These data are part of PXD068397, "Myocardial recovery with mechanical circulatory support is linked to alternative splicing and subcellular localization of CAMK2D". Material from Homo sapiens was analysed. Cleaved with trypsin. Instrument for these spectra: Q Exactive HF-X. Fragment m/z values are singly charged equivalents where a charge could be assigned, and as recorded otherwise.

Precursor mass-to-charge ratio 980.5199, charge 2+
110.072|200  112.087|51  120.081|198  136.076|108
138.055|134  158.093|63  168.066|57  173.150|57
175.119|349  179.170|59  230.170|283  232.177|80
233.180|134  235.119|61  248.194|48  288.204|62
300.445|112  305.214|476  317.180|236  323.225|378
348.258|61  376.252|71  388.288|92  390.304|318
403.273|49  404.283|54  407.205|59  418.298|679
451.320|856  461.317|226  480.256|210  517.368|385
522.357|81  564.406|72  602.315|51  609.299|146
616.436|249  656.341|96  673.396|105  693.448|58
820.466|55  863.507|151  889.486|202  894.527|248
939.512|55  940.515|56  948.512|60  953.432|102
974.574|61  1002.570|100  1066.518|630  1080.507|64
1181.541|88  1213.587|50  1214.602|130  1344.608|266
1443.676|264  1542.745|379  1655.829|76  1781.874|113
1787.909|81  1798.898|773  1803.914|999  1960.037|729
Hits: {"(tmtpro)-IVVYDITNEESFAR": "near certain, 99%"}
Modifications: a TMTpro tag on the N-terminus; Molecular formula: C82[13C]7H139N19[15N]2O28; Calculated monoisotopic mass: 1959.0274 Da; Matched intensity: 46%; Bonds covered: 9 of 13; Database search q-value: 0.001; Taxon: Homo sapiens; Precursor neutral mass: 1959.025 Da; Residues the ladder does not order: T7-E9, S11-A13
Interpreted peaks: 112.087 is Imm-R-NH3, 120.081 is Imm-F, 136.076 is Imm-Y, 158.093 is y1-NH3, 175.119 is y1, 305.214 is tag ion, 390.304 is a1, 418.298 is b1, 480.256 is y4, 517.368 is b2, 609.299 is y5, 616.436 is b3, 894.527 is b5, 953.432 is y8, 1066.518 is y9, 1181.541 is y10, 1344.608 is y11, 1443.676 is y12, 1542.745 is y13, 1960.037 is parent